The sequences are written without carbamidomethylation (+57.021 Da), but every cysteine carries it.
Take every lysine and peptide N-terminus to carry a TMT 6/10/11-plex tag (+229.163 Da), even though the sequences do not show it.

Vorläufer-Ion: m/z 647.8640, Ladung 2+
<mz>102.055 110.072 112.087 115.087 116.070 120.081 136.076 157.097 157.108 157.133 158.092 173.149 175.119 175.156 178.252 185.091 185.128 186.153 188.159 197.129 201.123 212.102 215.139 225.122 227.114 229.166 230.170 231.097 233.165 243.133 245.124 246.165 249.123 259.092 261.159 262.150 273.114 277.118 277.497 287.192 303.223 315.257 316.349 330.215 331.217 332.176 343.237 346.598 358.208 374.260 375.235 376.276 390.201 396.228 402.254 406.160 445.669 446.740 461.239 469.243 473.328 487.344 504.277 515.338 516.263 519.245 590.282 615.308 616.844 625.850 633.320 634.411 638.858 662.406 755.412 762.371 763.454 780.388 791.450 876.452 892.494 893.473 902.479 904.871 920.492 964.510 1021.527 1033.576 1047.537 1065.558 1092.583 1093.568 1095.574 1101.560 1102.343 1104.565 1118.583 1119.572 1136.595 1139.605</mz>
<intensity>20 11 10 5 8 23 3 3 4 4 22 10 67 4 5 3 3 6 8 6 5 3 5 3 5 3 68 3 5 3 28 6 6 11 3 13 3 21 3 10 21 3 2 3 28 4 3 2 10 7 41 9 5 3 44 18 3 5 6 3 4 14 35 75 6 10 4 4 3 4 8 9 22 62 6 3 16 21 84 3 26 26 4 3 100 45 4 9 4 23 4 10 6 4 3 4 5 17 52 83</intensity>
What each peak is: 175.119: y1, 262.150: y2, 375.235: y3, 504.277: y4, 633.320: y5, 780.388: y6, 893.473: y7, 964.510: y8, 331.217: b1, 402.254: b2, 515.338: b3, 662.406: b4, 791.450: b5, 920.492: b6, 1033.576: b7, 157.108: y1-H2O, 158.092: y1-NH3, 245.124: y2-NH3, 358.208: y3-NH3, 615.308: y5-H2O, 762.371: y6-H2O, 876.452: y7-NH3, 902.479: b6-H2O, 303.223: a1, 374.260: a2, 487.344: a3, 634.411: a4, 763.454: a5, 892.494: a6, 638.858: parent-H2O²⁺, 157.133: internal AL-CO, 185.128: internal AL, 201.123: internal IS, 215.139: internal EI-CO, 225.122: internal EI-H2O, 231.097: internal EE-CO, 233.165: internal LF-CO, 243.133: internal EI, 249.123: internal FE-CO, 259.092: internal EE, 261.159: internal LF, 277.118: internal FE, 390.201: internal LFE, 406.160: internal FEE, 461.239: internal ALFE, 519.245: internal LFEE, 102.055: imm(E), 112.087: imm(R-NH3), 120.081: imm(F), 230.170: whole tag
First choice: TALFEEISR
Match confidence: 0.99
Mods: only the fixed ones
Monoisotopic mass: 1293.7132 Da
Error: +0.2 ppm
Bond coverage: 8 of 8
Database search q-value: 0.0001
Protein match: Structural maintenance of chromosomes protein 1A (SMC1A, Q14683)
Order not fixed by the main ion series: none

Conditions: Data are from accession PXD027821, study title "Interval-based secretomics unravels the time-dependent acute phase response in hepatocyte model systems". The biological source of the sample is Homo sapiens. Experimental condition: material: secretome (cell culture supernatant). Proteins were digested with trypsin. Mass spectrometer: Q Exactive.